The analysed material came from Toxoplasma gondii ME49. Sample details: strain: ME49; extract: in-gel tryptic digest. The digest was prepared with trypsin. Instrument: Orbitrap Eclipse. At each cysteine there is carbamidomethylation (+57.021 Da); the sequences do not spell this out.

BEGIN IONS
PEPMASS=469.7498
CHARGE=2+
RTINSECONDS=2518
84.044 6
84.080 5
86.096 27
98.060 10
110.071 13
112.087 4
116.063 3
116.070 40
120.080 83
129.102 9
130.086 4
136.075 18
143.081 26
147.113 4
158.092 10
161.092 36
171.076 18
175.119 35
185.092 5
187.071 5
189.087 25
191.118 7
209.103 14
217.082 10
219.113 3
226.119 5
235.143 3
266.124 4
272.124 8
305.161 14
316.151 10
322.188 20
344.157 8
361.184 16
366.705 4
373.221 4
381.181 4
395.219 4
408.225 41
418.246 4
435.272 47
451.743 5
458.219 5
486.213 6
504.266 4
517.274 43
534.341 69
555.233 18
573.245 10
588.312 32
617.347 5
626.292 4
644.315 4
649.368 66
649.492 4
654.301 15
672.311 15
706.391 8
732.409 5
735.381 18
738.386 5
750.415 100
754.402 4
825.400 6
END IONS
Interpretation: STTDVIFR [firm]
Modified residues: none
Elemental formula: C41H67N11O14
Theoretical neutral mass: 937.4869 Da
Source protein: Transmembrane protein (TGME49_253370, S8GTD8)
Position in protein: 1404-1411
Order not fixed by the main ion series: S1-T2
Peak labels:
86.096	imm(L/I)
112.087	imm(R-NH3)
120.080	imm(F)
158.092	y1-NH3
161.092	a2
171.076	b2-H2O
175.119	y1
189.087	b2
217.082	internal-TD
272.124	b3-H2O
305.161	y2-NH3
316.151	internal-TDV
322.188	y2
366.705	y6-H2O^2
418.246	y3-NH3
435.272	y3
534.341	y4
649.368	y5
732.409	y6-H2O
750.415	y6